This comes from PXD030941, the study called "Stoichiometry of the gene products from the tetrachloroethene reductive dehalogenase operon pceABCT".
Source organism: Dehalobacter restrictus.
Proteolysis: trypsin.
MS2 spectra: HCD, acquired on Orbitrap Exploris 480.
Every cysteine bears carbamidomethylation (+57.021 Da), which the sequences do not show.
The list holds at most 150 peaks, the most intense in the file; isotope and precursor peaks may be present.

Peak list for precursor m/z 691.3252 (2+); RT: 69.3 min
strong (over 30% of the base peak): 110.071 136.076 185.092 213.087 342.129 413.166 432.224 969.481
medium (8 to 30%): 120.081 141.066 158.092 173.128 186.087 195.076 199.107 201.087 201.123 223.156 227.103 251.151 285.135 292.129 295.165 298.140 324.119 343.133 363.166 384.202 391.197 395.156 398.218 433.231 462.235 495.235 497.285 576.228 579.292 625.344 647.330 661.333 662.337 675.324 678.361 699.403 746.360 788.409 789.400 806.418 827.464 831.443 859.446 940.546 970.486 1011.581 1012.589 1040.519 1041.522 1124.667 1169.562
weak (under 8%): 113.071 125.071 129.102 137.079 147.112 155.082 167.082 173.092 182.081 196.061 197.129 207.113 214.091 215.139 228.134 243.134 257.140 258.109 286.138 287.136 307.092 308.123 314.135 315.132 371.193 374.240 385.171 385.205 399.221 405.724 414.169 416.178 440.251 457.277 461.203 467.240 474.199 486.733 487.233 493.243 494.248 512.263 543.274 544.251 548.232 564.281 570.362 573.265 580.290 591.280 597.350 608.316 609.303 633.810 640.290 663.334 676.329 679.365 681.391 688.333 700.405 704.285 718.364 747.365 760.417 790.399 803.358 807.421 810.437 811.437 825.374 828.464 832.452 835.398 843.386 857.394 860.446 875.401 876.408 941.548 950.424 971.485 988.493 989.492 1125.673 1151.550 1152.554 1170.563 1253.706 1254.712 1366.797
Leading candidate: DPEAYQVFHLY
Est. probability: 99%
Close rivals: none in contention
Modified residues: none | Chemical formula: C66H88N14O19 | Precursor error: +0.6 ppm | Cleavages seen: 10 of 10 | Neutral mass: 1380.636 Da | Order not shown by the fragments: none
Peak annotations:
mz,ion
182.081,y1
295.165,y2
432.224,y3
579.292,y4
678.361,y5
806.418,y6
969.481,y7
1040.519,y8
1169.562,y9
633.810,y10²⁺
213.087,b2
342.129,b3
413.166,b4
576.228,b5
704.285,b6
803.358,b7
950.424,b8
544.251,b9²⁺
1151.550,y9-H2O
195.076,b2-H2O
324.119,b3-H2O
395.156,b4-H2O
185.092,a2
314.135,a3
385.171,a4
548.232,a5
173.092,int(EA-CO)
199.107,int(PE-CO)
201.087,int(EA)
223.156,int(HL-CO)
227.103,int(PE)
228.134,int(QV)
251.151,int(HL)
257.140,int(FH-CO)
285.135,int(FH)
292.129,int(YQ)
298.140,int(PEA)
363.166,int(AYQ)
384.202,int(VFH)
391.197,int(YQV)
398.218,int(FHL)
461.203,int(PEAY)
462.235,int(AYQV)
497.285,int(VFHL)
512.263,int(QVFH)
688.333,int(PEAYQV)
110.071,imm(H)
120.081,imm(F)
136.076,imm(Y)
137.079,imm(Y) M+1
214.091,b2 M+1
286.138,int(FH) M+1
343.133,b3 M+1
385.205,int(VFH) M+1
399.221,int(FHL) M+1
414.169,b4 M+1
433.231,y3 M+1
580.290,y4 M+1
679.365,y5 M+1
807.421,y6 M+1
970.486,y7 M+1
971.485,y7 M+2
1041.522,y8 M+1
1152.554,y9-H2O M+1
1170.563,y9 M+1